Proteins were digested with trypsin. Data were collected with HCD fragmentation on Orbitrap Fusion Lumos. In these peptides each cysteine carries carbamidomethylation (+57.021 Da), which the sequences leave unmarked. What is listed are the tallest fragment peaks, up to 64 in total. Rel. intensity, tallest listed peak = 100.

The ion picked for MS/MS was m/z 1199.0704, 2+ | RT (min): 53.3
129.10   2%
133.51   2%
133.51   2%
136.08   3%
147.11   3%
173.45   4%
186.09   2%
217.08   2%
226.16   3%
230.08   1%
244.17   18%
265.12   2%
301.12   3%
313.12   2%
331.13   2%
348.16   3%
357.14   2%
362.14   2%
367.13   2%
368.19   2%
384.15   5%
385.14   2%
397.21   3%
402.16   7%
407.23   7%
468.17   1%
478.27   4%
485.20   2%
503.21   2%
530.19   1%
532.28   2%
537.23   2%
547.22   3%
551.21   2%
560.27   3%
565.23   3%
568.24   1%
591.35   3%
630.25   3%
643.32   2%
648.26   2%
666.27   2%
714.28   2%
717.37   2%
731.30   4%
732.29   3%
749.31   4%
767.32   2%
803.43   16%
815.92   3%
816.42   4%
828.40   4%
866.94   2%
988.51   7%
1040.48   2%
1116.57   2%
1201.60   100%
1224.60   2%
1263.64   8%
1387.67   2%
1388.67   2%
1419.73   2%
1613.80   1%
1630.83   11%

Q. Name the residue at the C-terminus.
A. K (lysine).

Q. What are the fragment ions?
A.
244.17 y2
803.43 y7
1630.83 y15
1263.64 y11
402.16 b4
988.51 y9
407.23 y3
384.15 b4-H2O
749.31 b7-H2O
816.42 y15^2+ isotope
478.27 y4
591.35 y5
301.12 b3
136.08 imm(Y)
560.27 int(PDIAY)
547.22 b5-H2O
815.92 y15^2+
147.11 y1
226.16 y2-H2O
397.21 int(PDIA)
565.23 b5
1419.73 y13
767.32 b7
648.26 b6-H2O
313.12 int(NDT-H2O)
385.14 b4-NH3
129.10 y1-H2O
186.09 b2
537.23 a5
331.13 int(NDT)
368.19 int(PNGV)
666.27 b6
265.12 int(TY)
1116.57 y10
643.32 int(PNGVFQ)
217.08 int(DT)
230.08 int(ND)
1613.80 y15-NH3

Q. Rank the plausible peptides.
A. ANDTYTTPNGVFQGQPDIAYPK (secure, 99%)

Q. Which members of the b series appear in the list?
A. b2, b3, b4, b5, b6 and b7.

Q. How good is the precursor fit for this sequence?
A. Calculated m/z: 1199.0715; error: -0.9 ppm.

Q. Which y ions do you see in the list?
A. y1, y2, y3, y4, y5, y7, y9, y10, y11, y13 and y15.

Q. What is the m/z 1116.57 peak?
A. At m/z 1116.57: y10, corresponding to the last 10 residues (QGQPDIAYPK), charge 1+.